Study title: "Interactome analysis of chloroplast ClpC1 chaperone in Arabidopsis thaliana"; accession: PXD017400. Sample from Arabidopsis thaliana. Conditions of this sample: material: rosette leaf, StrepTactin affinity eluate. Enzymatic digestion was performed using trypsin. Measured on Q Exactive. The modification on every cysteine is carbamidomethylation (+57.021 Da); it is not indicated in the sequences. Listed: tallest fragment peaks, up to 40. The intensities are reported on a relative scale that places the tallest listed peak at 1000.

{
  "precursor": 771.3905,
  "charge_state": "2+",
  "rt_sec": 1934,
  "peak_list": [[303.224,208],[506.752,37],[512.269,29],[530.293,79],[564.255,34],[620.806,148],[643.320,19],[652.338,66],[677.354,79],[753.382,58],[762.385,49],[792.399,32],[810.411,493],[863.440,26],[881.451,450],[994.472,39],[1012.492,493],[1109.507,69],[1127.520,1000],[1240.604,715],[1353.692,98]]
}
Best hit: STILDMAGTFSDKR
Match confidence: firm
Modified residues: none
Formula: C65H108N18O23S
Monoisotopic mass: 1540.7555 Da
Mass error: +7.1 ppm
Matched intensity: 93%
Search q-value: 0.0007
From protein: (thale cress) hypothetical protein (At3g29240, A0A384KBC8)
Protein positions: 182-195
Taxon: Arabidopsis thaliana
Precursor neutral mass: 1540.766 Da
Annotation:
506.752,y9++
512.269,b5-H2O
564.255,y10++
620.806,y11++
643.320,b6-H2O
652.338,y5
677.354,y12++
753.382,y6
762.385,precursor-H2O++
792.399,y7-H2O
810.411,y7
863.440,y8-H2O
881.451,y8
994.472,y9-H2O
1012.492,y9
1109.507,y10-H2O
1127.520,y10
1240.604,y11
1353.692,y12